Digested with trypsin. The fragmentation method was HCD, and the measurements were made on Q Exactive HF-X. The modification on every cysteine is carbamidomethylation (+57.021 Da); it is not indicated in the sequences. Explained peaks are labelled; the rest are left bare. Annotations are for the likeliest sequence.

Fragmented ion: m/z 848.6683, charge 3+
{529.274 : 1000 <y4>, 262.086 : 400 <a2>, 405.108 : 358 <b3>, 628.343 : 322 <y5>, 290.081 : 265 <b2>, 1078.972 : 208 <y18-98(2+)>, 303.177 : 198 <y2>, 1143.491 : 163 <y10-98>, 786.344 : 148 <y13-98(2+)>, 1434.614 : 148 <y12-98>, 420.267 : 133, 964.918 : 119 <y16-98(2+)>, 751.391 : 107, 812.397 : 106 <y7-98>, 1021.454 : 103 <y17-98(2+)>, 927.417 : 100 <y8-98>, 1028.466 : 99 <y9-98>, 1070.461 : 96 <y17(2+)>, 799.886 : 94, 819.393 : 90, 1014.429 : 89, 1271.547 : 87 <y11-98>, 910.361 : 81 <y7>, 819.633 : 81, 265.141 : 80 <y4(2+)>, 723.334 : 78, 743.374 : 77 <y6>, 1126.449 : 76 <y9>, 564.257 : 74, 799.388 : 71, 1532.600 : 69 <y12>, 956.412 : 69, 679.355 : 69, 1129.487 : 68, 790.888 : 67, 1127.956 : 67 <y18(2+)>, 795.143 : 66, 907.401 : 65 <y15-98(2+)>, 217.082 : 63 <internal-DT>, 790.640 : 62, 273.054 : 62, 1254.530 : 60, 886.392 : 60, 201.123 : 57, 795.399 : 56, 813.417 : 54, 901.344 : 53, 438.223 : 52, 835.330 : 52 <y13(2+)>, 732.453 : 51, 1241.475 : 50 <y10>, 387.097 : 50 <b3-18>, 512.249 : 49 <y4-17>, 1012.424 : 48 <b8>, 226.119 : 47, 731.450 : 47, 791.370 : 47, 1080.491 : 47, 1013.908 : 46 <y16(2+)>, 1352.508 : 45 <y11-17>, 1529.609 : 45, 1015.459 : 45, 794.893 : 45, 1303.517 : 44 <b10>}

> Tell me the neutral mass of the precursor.
2542.983 Da, i.e. (m/z − 1.00728) × 3.

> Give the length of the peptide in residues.
It contains 20 residues.

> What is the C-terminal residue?
It is arginine (R).

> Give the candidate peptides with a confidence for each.
CEDLDELHYQDTDS(ph)DVPEQR
Confidence: almost certain, 99%

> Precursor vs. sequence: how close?
The deviation from the calculated m/z of 848.6671 is +1.4 ppm.

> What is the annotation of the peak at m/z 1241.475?
The ion y10 gives the peak at m/z 1241.475; it corresponds to the last 10 residues (DTDSDVPEQR), charge 1+.

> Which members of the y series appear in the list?
y2, y4, y5, y6, y7, y9, y10, y12, y13, y16, y17 and y18.

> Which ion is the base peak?
m/z 529.274: y4, the last 4 residues (PEQR), charge 1+.